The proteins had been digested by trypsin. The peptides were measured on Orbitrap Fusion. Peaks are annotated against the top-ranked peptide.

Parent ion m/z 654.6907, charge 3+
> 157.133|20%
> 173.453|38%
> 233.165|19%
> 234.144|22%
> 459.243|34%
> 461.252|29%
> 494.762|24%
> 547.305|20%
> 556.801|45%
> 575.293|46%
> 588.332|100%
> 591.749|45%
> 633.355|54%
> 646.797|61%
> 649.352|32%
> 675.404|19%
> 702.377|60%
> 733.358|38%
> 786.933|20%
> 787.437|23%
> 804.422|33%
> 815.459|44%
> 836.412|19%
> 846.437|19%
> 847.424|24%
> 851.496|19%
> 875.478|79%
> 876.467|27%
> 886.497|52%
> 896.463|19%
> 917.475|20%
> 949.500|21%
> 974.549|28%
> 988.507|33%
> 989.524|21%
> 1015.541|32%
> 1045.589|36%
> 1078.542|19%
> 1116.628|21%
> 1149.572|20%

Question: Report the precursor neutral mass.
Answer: Result 1961.050 Da; calc: (m/z − 1.00728) × 3.

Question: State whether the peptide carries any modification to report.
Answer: Yes (oxidation on M1).

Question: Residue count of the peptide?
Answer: Its length is 18 residues.

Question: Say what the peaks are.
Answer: 234.144 y2 +SK, 547.305 y5 +AEL, 675.404 y6 +K, 875.478 y8 +AE, 974.549 y9 +V, 1045.589 y10 +A, 1116.628 y11 +A, 786.933 y15^2+, 733.358 b6, 846.437 b7 +I, 917.475 b8 +A, 459.243 b8^2+, 988.507 b9 +A, 494.762 b9^2+, 633.355 precursor-64^3+, 787.437 y15^2+ isotope

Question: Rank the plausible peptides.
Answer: M(+15.99)NKTELIAAVAEKAELSK
Match probability: 99%

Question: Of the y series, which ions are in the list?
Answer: y2, y5, y6, y8, y9, y10, y11 and y15.

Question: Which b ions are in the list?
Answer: b6, b7, b8 and b9.

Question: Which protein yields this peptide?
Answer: DNA-binding protein HU-beta (ABID13_002182, A0A3E2V3P2, Enterocloster citroniae), residues 1 to 18; the same sequence is also encoded elsewhere (other genes: 2).

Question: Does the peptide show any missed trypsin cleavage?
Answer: Yes; the enzyme missed 2, after K3 and K13.